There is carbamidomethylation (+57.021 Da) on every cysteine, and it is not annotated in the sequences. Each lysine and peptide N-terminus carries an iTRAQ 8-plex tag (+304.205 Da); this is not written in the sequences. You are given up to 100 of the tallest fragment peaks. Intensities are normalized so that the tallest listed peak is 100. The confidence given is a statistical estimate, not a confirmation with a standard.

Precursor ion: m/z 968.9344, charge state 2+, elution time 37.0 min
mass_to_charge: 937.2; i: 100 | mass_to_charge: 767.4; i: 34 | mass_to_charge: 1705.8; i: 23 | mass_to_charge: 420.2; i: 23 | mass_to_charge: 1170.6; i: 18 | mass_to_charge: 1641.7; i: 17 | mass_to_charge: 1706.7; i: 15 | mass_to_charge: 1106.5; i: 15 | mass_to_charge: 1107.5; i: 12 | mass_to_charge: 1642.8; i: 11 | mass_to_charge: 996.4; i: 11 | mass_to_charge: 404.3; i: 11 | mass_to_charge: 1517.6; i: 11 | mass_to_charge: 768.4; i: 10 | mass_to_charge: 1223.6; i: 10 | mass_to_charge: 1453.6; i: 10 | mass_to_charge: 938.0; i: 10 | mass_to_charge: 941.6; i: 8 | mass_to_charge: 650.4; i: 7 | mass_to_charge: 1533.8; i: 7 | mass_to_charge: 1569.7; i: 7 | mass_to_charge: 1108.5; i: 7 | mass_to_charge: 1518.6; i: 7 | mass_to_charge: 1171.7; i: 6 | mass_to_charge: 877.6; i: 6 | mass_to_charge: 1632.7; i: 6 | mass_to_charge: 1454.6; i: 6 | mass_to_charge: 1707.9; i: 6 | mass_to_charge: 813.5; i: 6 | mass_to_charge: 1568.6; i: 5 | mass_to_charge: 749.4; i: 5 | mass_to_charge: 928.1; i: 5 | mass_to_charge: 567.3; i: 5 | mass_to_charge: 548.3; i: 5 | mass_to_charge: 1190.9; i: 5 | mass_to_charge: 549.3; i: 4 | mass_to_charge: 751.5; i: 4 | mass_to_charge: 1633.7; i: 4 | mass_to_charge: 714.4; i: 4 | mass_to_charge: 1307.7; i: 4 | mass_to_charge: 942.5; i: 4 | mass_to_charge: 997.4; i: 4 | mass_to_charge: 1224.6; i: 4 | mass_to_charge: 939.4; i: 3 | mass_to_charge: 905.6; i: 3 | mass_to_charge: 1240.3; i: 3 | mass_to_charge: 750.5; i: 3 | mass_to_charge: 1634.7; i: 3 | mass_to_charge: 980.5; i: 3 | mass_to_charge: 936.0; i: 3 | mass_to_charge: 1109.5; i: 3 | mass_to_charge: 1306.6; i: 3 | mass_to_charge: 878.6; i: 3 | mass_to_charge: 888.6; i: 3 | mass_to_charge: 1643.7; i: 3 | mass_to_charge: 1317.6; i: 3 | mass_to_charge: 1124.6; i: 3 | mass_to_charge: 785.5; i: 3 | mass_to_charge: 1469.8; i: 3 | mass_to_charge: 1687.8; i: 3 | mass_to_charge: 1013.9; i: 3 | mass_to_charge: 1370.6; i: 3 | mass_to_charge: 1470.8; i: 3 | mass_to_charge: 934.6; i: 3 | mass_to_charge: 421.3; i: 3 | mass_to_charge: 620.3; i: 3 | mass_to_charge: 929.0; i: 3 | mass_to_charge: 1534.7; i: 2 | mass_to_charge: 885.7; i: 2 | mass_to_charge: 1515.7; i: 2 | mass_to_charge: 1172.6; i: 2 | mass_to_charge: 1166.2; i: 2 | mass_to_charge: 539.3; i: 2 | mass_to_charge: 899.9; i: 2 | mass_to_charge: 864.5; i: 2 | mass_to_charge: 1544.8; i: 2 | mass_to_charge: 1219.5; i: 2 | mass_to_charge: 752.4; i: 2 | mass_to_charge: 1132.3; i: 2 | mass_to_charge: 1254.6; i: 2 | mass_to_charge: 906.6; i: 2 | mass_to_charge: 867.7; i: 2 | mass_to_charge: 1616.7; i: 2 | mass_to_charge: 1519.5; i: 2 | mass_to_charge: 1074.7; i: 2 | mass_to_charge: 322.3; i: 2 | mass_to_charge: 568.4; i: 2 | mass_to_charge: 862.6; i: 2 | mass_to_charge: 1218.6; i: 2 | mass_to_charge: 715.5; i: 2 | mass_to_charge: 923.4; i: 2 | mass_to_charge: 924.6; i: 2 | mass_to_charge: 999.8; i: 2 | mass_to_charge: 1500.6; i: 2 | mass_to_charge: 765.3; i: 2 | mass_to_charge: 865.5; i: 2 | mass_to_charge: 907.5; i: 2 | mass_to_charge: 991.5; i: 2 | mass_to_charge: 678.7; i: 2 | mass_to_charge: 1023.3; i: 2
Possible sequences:
1) DFM[Oxidation]VQGGDFSEGN[Deamidated]GR	98%
Modifications: oxidation on M3 and deamidation on N13
Chemical formula: C74[13C]7H121N22[15N]O30S
Calculated monoisotopic mass: 1935.8576 Da
Residues whose order the peaks leave open: G7-D8, S10-E11, G12-N13, G14-R15
Labelled peaks:
404.3  y4
420.2  b1
421.3  b1 13C
539.3  a2
567.3  b2
568.4  b2 13C
620.3  y6
714.4  b3
715.5  b3 13C
749.4  y7-H2O
767.4  y7
768.4  y7 13C
785.5  a4
813.5  b4
939.4  y9
941.6  b5
942.5  b5 13C
980.5  b6-H2O
996.4  y10
997.4  y10 13C
1106.5  y11-H2O
1107.5  y11-H2O 13C
1124.6  y11
1170.6  b8
1171.7  b8 13C
1223.6  y12
1224.6  y12 13C
1317.6  b9
1370.6  y13
1500.6  y14-NH3
1515.7  b11-H2O
1517.6  y14
1518.6  y14 13C
1533.8  b11
1534.7  b11 13C
1687.8  b13-H2O
1705.8  b13
1706.7  b13 13C

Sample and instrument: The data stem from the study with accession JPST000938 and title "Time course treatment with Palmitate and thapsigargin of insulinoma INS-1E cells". Derived from Rattus rattus. The sample: material: INS-1E insulinoma cells; strain: INS-1E. enzyme=trypsin. Precursors were fragmented using CID; instrument: LTQ Orbitrap Velos. The fragment scans are low resolution (about ±0.5 m/z).